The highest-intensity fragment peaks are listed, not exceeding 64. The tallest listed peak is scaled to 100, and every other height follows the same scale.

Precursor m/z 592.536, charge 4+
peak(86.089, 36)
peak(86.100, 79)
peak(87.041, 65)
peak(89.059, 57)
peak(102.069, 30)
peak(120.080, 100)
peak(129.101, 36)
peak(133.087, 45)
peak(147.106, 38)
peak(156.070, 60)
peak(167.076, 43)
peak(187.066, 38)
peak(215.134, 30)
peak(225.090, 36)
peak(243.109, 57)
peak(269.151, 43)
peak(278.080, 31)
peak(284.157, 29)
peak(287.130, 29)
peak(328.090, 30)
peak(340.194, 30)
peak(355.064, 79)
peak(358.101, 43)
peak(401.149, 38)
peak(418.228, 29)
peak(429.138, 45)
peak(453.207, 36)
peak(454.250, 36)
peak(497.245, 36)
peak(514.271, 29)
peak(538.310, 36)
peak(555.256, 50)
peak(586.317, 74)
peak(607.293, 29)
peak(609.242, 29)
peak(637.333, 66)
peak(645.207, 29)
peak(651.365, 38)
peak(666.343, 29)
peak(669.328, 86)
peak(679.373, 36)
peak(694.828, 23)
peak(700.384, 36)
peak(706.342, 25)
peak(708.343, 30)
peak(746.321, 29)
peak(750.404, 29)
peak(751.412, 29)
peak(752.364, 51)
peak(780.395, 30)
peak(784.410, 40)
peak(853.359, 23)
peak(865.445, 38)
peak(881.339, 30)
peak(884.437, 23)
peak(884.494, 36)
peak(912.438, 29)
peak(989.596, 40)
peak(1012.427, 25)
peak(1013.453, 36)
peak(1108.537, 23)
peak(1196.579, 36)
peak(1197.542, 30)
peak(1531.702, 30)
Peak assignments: 269.15: y2, 340.19: y3, 454.25: y4, 669.33: y6, 586.32: y10++, 1012.43: b9, 1196.58: b11, 358.10: b3-H2O, 429.14: b4-H2O, 881.34: b8-H2O, 287.13: int. TNA, 453.21: int. LDSH, 120.08: immonium F
Peptide call: EMDALDSHLLAFLNQNTNAIH
Probability correct: 90%
Modified residues: none
Elemental formula: C102H159N29O34S
Calculated mass: 2366.1325 Da
Intensity explained: 24%
Backbone bonds with an ion: 6 of 20
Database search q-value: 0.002
Neutral mass: 2366.115 Da
Residues the ladder does not order: E1-L9, L10-A11, F12-Q15, N16-T17, I20-H21

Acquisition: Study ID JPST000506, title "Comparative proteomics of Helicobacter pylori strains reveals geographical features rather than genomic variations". Conditions of this sample: organism: Helicobacter pylori. Enzyme used for proteolysis: trypsin.